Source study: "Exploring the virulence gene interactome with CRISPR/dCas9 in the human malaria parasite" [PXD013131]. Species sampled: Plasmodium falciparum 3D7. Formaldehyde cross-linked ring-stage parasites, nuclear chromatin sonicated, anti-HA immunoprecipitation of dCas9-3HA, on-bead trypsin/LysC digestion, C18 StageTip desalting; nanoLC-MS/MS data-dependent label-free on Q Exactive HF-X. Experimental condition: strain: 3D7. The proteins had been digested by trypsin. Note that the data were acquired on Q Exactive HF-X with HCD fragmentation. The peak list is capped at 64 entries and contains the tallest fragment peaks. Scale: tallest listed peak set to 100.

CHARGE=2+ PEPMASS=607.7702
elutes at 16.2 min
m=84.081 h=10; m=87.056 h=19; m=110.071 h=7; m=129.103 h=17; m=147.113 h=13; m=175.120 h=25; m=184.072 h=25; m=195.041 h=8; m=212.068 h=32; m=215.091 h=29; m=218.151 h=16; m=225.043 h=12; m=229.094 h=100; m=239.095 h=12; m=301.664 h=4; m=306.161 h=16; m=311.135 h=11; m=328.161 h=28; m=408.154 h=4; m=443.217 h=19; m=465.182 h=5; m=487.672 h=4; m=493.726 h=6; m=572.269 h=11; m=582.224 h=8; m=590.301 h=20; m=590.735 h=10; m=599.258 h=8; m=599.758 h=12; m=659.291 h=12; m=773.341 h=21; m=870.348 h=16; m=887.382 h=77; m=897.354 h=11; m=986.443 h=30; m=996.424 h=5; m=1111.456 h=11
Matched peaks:
87.056: a1
110.071: imm(H)
175.120: y1
212.068: b2-NH3
229.094: b2
306.161: y2
311.135: b3-NH3
328.161: b3
443.217: y3
493.726: y8++
572.269: y4
599.258: p-NH3++
659.291: y5
773.341: y6
870.348: y7-NH3
887.382: y7
986.443: y8
Ranked matches:
1. NNVNNSEHMR (confidence 99%)
Molecular formula: C46H75N19O18S; Calculated monoisotopic mass: 1213.5258 Da; Mass error: +0.0 ppm; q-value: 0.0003; Organism: Plasmodium falciparum